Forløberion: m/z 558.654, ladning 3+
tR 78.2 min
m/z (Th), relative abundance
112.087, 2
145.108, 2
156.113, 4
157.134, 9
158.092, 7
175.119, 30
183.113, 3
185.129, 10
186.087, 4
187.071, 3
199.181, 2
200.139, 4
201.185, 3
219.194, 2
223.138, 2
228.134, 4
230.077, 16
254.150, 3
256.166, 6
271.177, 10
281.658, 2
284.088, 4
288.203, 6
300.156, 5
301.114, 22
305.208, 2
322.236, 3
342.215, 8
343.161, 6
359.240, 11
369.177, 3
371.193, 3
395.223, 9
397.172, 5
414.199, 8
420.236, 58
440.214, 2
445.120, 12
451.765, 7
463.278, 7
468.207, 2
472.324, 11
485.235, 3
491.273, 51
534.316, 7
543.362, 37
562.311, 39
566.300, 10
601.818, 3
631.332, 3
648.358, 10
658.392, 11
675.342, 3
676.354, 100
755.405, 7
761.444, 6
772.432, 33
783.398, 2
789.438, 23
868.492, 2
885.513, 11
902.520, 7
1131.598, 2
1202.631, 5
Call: (+304.21)-DAANLLNDALAIR 0.99
Monoisotopic mass: 1672.9415 Da
Matched intensity: 86%
Backbone bonds with an ion: 12 of 12
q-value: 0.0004
Measured neutral mass: 1672.940 Da
Residues whose order the peaks leave open: none
Fragment assignments: 175.119 = y1 | 288.203 = y2 | 359.240 = y3 | 472.324 = y4 | 543.362 = y5 | 658.392 = y6 | 772.432 = y7 | 885.513 = y8 | 420.236 = b1 | 491.273 = b2 | 562.311 = b3 | 676.354 = b4 | 789.438 = b5 | 902.520 = b6 | 1131.598 = b8 | 1202.631 = b9 | 158.092 = y1-NH3 | 271.177 = y2-NH3 | 342.215 = y3-NH3 | 755.405 = y7-NH3 | 868.492 = y8-NH3 | 463.278 = a2 | 534.316 = a3 | 648.358 = a4 | 761.444 = a5 | 157.134 = int. AL-CO | 185.129 = int. AL | 186.087 = int. AN | 187.071 = int. DA | 200.139 = int. NL-CO | 228.134 = int. NL | 230.077 = int. ND | 256.166 = int. ALA | 300.156 = int. DAL | 301.114 = int. NDA | 343.161 = int. LND | 371.193 = int. DALA | 414.199 = int. LNDA | 112.087 = imm(R-NH3) | 305.208 = whole tag

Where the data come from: Sampled organism(s): Rattus rattus. The sample: material: INS-1E insulinoma cells; strain: INS-1E. Digestion of the proteins employed trypsin. Instrument: LTQ Orbitrap Velos (fragmentation by HCD).